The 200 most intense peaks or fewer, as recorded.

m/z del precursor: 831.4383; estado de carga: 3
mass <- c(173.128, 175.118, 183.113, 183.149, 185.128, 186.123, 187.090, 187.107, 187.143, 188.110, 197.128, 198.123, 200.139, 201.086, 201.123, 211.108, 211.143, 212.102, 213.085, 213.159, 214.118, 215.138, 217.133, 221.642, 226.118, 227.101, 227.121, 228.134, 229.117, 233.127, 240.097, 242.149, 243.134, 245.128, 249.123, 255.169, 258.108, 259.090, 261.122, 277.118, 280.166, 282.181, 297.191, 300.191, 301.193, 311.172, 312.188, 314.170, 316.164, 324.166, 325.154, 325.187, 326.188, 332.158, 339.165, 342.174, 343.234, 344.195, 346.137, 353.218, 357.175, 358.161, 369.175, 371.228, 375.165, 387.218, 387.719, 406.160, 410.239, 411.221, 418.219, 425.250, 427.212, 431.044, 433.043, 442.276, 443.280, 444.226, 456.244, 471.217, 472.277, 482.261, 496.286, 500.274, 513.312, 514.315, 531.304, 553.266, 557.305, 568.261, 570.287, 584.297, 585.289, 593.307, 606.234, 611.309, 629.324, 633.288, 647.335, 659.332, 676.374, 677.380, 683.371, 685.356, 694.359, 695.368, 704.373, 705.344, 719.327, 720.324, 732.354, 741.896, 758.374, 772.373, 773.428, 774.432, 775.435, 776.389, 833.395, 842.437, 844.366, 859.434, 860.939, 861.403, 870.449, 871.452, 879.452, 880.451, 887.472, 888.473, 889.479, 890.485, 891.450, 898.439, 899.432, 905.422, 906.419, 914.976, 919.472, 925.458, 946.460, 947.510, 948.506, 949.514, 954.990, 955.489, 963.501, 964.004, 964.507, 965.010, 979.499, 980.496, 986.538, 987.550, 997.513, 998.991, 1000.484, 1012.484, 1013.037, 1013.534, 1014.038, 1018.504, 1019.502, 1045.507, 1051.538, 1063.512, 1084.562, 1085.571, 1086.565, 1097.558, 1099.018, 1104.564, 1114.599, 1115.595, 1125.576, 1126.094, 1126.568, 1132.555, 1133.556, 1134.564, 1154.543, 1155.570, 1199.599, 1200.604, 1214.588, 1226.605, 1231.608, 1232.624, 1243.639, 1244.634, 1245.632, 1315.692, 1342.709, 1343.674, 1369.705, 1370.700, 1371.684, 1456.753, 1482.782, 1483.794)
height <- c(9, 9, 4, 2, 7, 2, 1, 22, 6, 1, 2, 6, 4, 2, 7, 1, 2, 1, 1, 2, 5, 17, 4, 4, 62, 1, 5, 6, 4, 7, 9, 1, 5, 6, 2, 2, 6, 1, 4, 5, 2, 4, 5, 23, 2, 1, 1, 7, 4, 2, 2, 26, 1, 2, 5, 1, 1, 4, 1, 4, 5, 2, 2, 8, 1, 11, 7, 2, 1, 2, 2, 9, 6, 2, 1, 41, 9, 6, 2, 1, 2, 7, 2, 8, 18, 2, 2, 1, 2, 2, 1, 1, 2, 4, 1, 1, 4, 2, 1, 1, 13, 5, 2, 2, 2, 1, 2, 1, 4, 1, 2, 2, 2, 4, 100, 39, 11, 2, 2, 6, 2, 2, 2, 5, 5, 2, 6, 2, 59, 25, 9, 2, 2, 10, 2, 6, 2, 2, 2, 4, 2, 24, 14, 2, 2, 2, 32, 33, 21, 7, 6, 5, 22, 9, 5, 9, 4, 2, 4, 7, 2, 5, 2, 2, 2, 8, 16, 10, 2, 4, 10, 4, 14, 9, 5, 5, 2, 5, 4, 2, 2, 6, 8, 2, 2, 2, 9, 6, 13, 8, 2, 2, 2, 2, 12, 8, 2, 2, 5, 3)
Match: EIPQVPAFQLGIDHPGVYIWGR
Estimated probability: 99%
Modified residues: none; Elemental formula: C118H174N30O30; Matched intensity: 21%; Backbone bonds with an ion: 14 of 21; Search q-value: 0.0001; Protein: Protein FMP25, mitochondrial (FMP25, Q08023); Protein positions: 146-167; Stretches of unproven order: E1-I2, P3-Q4, F8-Q9, G11-I12, P15-V17, W20-G21
Peak identities:
y1: 175.118
y3: 418.219
y4: 531.304
y5: 694.359
y8: 947.510
y9: 1084.562
y10: 1199.599
y12: 1369.705
y12^2: 685.356
y13: 1482.782
y13^2: 741.896
y15^2: 879.452
y16^2: 914.976
y17^2: 963.501
y18^2: 1013.037
y20^2: 1125.576
b2: 243.134
y15-H2O^2: 870.449
y17-NH3^2: 954.990
b6-NH3: 647.335
b17-NH3^2: 891.450
a2: 215.138
a3: 312.188
y5 iso1: 695.368
y8 iso1: 948.506
y8 iso2: 949.514
y17-NH3^2 iso1: 955.489
y17^2 iso1: 964.004
y17^2 iso2: 964.507
y17^2 iso3: 965.010
y18^2 iso1: 1013.534
y18^2 iso2: 1014.038
y9 iso1: 1085.571
y10 iso1: 1200.604
y12 iso1: 1370.700
y13 iso1: 1483.794

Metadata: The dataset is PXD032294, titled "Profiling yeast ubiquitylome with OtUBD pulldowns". Sample source (organism): Saccharomyces cerevisiae. The sample: material: whole cell lysate, affinity pulldown eluate; medium: YPD; time: mid-exponential phase. Digestion was done with trypsin. For these measurements the instrument was Q Exactive.